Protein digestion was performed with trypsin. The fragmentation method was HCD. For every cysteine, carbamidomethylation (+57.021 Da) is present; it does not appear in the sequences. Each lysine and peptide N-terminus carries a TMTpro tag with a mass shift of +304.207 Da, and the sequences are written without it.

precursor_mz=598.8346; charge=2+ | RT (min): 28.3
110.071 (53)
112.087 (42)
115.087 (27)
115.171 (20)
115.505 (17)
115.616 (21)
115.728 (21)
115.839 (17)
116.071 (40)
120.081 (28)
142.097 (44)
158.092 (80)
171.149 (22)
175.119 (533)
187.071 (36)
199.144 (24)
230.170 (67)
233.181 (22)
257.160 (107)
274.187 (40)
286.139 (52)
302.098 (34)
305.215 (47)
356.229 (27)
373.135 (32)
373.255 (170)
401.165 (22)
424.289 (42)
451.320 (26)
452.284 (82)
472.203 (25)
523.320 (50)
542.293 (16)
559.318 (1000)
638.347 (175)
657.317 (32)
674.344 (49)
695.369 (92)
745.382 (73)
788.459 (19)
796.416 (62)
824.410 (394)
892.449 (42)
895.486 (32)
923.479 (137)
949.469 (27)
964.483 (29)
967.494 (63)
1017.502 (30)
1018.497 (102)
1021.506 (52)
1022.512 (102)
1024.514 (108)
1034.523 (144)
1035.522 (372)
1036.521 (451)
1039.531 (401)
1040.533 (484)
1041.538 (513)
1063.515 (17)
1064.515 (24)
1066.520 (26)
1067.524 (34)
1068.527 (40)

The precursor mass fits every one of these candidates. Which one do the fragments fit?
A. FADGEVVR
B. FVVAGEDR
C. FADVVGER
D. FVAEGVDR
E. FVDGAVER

Final answer: A, FADGEVVR. Totals of matched b and y ions: 12 for A, 3 for B, 7 for C, 3 for D and 3 for E.

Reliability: very strong, 99%
Peak identities:
* 112.09 = Imm-R-17
* 120.08 = Imm-F
* 158.09 = y1-17
* 171.15 = int(VV-28)
* 175.12 = y1
* 187.07 = int(AD)
* 199.14 = int(VV)
* 257.16 = y2-17
* 274.19 = y2
* 286.14 = int(GEV)
* 302.10 = int(DGE)
* 305.22 = cleaved tag
* 356.23 = y3-17
* 373.14 = int(ADGE)
* 373.26 = y3
* 401.17 = int(DGEV)
* 424.29 = a1
* 452.28 = b1
* 523.32 = b2
* 542.29 = y5-17
* 559.32 = y5
* 638.35 = b3
* 657.32 = y6-17
* 674.34 = y6
* 695.37 = b4
* 745.38 = y7
* 796.42 = a5
* 824.41 = b5
* 895.49 = a6
* 923.48 = b6